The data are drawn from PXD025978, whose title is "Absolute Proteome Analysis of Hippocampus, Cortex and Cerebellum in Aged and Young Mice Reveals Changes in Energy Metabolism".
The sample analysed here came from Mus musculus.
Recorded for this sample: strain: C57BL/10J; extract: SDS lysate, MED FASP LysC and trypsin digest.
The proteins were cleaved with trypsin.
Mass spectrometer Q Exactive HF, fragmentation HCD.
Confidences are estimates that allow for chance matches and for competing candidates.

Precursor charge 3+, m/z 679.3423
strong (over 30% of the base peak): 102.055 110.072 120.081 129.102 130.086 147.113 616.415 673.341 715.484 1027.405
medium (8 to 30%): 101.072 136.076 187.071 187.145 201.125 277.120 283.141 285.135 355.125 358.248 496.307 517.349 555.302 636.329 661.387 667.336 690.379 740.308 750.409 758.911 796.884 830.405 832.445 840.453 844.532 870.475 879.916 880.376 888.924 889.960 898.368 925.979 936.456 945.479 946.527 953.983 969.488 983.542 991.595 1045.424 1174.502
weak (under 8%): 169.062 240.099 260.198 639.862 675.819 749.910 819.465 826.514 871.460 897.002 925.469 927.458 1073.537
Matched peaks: immonium F 120.081, y1 147.113, parent-H2O+++ 673.341, y6 715.484, a1 102.055, y1-H2O 129.102, immonium H 110.072, b10-H2O 1027.405, y1-NH3 130.086, y5 616.415, y7 844.532, y13++ 758.911, y8 991.595, b10 1045.424, y12++ 690.379, y17+++ 636.329, b16-H2O++ 879.916, b2 187.071, b9-H2O 898.368, y8++ 496.307, y16++ isotope 925.979, b4-H2O 355.125, y17++ 953.983, y17-NH3++ 945.479, y14++ 832.445, b11-H2O 1174.502, int(EF) 277.120, int(FH) 285.135, y6++ 358.248, y15++ 889.960, b17-H2O++ 936.456, y13-NH3++ 750.409, b7-H2O 740.308, y4 517.349, b16++ 888.924, y13-H2O++ 749.910, b3-H2O 240.099, b2-H2O 169.062, y2 260.198, y16++ 925.469, y11++ 639.862, y7-H2O 826.514
Peptide call: EGADFHTSAEFEVVRTIK
Match probability: 0.99
Chemical formula: C90H138N24O30
Calculated mass: 2035.0011 Da
Explained intensity: 77%
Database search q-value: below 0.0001
Taxon: Mus musculus
Observed mass: 2035.005 Da